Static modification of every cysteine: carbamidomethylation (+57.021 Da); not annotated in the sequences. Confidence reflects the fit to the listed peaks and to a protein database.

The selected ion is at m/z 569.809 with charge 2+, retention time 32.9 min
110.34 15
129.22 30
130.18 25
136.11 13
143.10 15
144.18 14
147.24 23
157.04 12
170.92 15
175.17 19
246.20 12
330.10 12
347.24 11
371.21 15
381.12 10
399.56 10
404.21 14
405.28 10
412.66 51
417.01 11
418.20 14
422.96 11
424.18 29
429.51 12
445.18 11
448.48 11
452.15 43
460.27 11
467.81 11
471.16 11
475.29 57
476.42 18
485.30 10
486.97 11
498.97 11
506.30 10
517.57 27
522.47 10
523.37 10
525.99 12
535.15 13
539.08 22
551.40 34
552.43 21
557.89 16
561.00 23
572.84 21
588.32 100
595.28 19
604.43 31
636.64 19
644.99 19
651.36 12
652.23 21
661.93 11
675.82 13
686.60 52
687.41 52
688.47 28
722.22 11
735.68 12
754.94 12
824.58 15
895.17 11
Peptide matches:
  AGWHVIAATGR - 99%
Theoretical neutral mass: 1137.6043 Da
Intensity explained: 42%
Bonds covered: 7 of 10
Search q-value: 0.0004
Residues whose order the peaks leave open: A1-G2, A8-G10
Interpreted peaks: b2 129.22, y1-18 157.04, y1 175.17, y4 404.21, y8^2 412.66, a4 424.18, b4 452.15, y5 475.29, y5 13C 476.42, b5 551.40, p-18^2 561.00, y6 588.32, y7 687.41, y7 13C 688.47, y8 824.58

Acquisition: The sample was sourced from Methylorubrum extorquens PA1. Conditions of this sample: strain: PA1; material: bacterial cells; setting: in planta (Arabidopsis thaliana phyllosphere). The protease used was trypsin. The instrument was Orbitrap Fusion, and the fragmentation method was HCD. Fragments were measured at unit resolution, so match them within 0.5 m/z.